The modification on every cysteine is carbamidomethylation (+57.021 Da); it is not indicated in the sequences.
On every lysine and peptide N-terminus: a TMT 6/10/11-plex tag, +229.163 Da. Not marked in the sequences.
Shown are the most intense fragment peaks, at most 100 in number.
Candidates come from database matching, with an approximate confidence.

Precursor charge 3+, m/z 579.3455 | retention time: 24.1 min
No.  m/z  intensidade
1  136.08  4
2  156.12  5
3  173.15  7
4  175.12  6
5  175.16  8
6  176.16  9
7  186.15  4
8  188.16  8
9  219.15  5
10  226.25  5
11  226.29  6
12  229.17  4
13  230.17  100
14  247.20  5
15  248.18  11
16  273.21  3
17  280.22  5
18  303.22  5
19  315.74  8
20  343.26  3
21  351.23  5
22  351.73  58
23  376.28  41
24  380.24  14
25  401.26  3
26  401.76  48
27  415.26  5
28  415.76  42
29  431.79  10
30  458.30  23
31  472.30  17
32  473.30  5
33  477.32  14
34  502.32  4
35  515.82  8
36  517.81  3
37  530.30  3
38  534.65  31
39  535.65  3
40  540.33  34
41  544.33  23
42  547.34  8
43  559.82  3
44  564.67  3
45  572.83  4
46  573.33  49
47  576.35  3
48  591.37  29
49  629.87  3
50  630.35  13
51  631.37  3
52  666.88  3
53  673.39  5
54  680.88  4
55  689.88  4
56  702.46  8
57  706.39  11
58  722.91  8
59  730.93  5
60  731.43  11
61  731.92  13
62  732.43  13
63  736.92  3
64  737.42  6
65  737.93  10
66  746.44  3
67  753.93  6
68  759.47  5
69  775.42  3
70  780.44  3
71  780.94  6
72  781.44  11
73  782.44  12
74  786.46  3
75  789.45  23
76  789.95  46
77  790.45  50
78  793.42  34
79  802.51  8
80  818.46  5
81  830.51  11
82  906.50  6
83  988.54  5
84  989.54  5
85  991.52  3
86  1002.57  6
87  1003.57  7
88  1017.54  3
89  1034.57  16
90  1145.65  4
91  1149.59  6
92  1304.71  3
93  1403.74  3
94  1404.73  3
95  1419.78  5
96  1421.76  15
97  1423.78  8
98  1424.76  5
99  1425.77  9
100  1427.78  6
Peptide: KDGAISDNTK (confidence 0.99)
Mods: only the fixed ones
Explained intensity: 42%
Bonds covered: 9 of 9
Protein's organism: Homo sapiens
Measured neutral mass: 1735.015 Da
Labelled peaks: 230.17 -> cleaved tag | 351.73 -> b2^2 | 376.28 -> y1 | 380.24 -> b3^2 | 415.76 -> b4^2 | 472.30 -> b5^2 | 477.32 -> y2 | 515.82 -> b6^2 | 573.33 -> b7^2 | 591.37 -> y3 | 630.35 -> b8^2 | 680.88 -> b9^2 | 702.46 -> b2 | 706.39 -> y4 | 759.47 -> b3 | 775.42 -> y5-18 | 793.42 -> y5 | 830.51 -> b4 | 906.50 -> y6 | 1017.54 -> y8-17 | 1034.57 -> y8 | 1145.65 -> b7 | 1149.59 -> y9

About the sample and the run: Biological source: Homo sapiens. Sample details: strain: SaOS-2; material: osteosarcoma cells; tmt mix: MST4 overexpression and empty vector control, three replicates each. Digestion: trypsin. Recorded with HCD fragmentation (instrument: Orbitrap Fusion).